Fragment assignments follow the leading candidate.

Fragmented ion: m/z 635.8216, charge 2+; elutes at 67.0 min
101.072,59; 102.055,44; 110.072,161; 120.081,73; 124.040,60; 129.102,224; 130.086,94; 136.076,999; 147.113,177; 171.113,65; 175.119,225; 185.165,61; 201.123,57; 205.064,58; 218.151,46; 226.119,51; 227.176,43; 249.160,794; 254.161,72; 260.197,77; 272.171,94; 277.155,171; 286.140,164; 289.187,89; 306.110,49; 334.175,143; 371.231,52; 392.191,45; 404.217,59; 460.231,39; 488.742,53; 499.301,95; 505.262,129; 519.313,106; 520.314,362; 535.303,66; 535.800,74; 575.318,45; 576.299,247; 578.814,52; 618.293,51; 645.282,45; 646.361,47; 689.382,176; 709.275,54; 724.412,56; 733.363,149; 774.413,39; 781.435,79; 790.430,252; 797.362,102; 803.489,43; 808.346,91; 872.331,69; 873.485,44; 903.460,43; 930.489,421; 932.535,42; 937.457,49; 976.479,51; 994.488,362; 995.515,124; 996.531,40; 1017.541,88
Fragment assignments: 136.076 -> imm. Y, 249.160 -> a2, 930.489 -> y10-CH4SO, 994.488 -> y10, 790.430 -> y8, 576.299 -> y6, 129.102 -> y1-H2O, 147.113 -> y1, 689.382 -> y7, 277.155 -> b2, 334.175 -> b3, 505.262 -> y5, 130.086 -> y1-NH3, 289.187 -> y3, 171.113 -> int LG, 404.217 -> y4, 205.064 -> int GM(ox), 201.123 -> y2-NH3, 488.742 -> y10-H2O²⁺, 976.479 -> y10-H2O, 306.110 -> int GM(ox)T, 937.457 -> y9, 218.151 -> y2, 460.231 -> y9-H2O²⁺
Proposed peptides:
1. YLGM(ox)TLATDAAK (confidence 99%)
Calculated mass: 1269.6275 Da | Matched intensity: 59% | Bonds covered: 10 of 11 | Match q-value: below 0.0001 | Order not fixed by the main ion series: Y1-L2

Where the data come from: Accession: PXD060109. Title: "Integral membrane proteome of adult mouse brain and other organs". The sample derives from Mus musculus. Digest: trypsin.